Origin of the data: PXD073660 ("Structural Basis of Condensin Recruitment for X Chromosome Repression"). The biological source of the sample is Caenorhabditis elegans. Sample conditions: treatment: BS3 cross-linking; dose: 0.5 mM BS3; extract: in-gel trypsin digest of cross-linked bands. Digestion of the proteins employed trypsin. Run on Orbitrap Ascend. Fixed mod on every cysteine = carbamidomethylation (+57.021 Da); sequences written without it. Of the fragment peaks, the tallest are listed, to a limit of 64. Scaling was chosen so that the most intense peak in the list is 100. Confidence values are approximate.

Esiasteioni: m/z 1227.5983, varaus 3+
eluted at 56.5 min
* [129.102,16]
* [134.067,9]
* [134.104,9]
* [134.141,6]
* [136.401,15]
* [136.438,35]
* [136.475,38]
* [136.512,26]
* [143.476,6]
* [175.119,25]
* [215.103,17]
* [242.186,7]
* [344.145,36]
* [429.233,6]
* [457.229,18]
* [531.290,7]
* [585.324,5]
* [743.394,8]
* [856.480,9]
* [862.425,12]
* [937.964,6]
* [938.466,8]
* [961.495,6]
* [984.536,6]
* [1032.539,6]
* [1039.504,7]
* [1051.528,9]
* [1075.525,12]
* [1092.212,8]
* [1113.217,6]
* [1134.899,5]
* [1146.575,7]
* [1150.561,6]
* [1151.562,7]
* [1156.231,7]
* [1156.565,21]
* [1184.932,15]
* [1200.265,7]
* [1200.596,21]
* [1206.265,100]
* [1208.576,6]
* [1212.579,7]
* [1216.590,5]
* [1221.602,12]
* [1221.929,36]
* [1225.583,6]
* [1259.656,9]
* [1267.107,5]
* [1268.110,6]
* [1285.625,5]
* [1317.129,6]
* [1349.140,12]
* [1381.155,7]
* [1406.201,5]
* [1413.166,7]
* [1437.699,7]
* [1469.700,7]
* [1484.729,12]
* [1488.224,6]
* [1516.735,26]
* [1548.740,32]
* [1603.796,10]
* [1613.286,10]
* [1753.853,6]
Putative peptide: VDELKGTLQTM(ox)M(ox)AENIRDNTELNAVTTELQDR (0.99)
Formula: C150H254N44O59S2 | Theoretical neutral mass: 3679.7669 Da | Precursor error: +1.7 ppm | Source protein: Chromosome condensation protein dpy-27 (dpy-27, P48996) | Protein positions: 529-560 | Observed mass: 3679.773 Da
Peaks accounted for: y1 at 175.119; y4 at 531.290; y7 at 862.425; y8 at 961.495; y9 at 1032.539; y10 at 1146.575; y11 at 1259.656; y14 at 1603.796; y16^2+ at 937.964; y18^2+ at 1051.528; y20^2+ at 1151.562; y23^2+ at 1349.140; y24^2+ at 1413.166; y25^2+ at 1469.700; y27^2+ at 1548.740; y29^3+ at 1113.217; y30^3+ at 1156.231; b2 at 215.103; b3 at 344.145; b4 at 457.229; b5 at 585.324; b7 at 743.394; b8 at 856.480; b9 at 984.536; b18^2+ at 1039.504; b22^2+ at 1268.110; b31^2+ at 1753.853; y23-CH4SO^2+ at 1317.129; y24-CH4SO^2+ at 1381.155; y25-CH4SO^2+ at 1437.699; y27-CH4SO^2+ at 1516.735; a4 at 429.233; prec-CH4SO^3+ at 1206.265; prec-H2O^3+ at 1221.602; prec-NH3^3+ at 1221.929; int LK at 242.186; y16^2+ isotope at 938.466; y30^3+ isotope at 1156.565